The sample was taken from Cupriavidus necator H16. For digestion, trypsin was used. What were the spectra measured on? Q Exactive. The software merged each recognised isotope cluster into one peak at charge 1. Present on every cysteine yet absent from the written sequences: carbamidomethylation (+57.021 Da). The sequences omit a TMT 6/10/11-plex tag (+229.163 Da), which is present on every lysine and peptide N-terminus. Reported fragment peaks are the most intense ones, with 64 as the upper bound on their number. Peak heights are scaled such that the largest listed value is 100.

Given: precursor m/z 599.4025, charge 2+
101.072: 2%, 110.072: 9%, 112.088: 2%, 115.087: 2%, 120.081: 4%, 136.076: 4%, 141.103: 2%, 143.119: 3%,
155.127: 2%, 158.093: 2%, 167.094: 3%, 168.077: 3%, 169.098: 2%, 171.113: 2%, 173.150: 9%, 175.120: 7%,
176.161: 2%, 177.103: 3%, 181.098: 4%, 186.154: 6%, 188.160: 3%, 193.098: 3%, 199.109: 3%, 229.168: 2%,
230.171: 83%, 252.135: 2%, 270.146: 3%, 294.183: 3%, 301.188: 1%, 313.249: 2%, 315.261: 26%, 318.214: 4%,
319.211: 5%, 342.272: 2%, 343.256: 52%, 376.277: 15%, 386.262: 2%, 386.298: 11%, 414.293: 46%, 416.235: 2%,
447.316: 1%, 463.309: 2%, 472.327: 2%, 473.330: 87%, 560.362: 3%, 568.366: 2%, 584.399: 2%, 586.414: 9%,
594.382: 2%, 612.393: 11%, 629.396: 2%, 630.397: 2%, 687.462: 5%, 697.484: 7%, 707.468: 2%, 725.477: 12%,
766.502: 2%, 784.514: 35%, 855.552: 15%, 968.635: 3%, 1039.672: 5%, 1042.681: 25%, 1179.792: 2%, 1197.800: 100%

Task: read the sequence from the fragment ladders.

The precursor is at m/z 599.4025, its charge is 2+, and its neutral mass is 1196.790 Da.

The y series goes from the C-terminus, and its starting value is water plus a proton (19.018):
y1 376.277: +357.259 = K(+229.16)
y2 473.330: +97.053 = P
y3 586.414: +113.084 = L/I
y4 687.462: +101.048 = T
y5 784.514: +97.052 = P
y6 855.552: +71.038 = A
MH+ minus the last y ion: 342.25 = L/I with the terminal +229.16

For the b series, read from the N-terminus and start from a proton (1.007):
b1 343.256: +342.249 = L/I with the terminal +229.16
b2 414.293: +71.037 = A
b4 612.393: +198.100 = maybe P + T; order not shown
b5 725.477: +113.084 = L/I
Last b ion to MH+ minus water: 454.31 = maybe K(+229.16) + P; order not shown

Calculated mass 1196.790 Da; matched peptide LAPTLPK. The masses do not tell L from I, so that choice is not read from the ladders.

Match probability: 99%
Interpreted peaks: 141.10 -> int AP-CO | 169.10 -> int AP | 171.11 -> int PT-CO | 181.10 -> int PT-H2O | 199.11 -> int PT | 230.17 -> cleaved tag | 252.14 -> int APT-H2O | 270.15 -> int APT | 315.26 -> a1+ | 343.26 -> b1+ | 376.28 -> y1+ | 386.30 -> a2+ | 414.29 -> b2+ | 473.33 -> y2+ | 584.40 -> a4+ | 586.41 -> y3+ | 594.38 -> b4-H2O+ | 612.39 -> b4+ | 687.46 -> y4+ | 697.48 -> a5+ | 707.47 -> b5-H2O+ | 725.48 -> b5+ | 766.50 -> y5-H2O+ | 784.51 -> y5+ | 855.55 -> y6+ | 1197.80 -> precursor+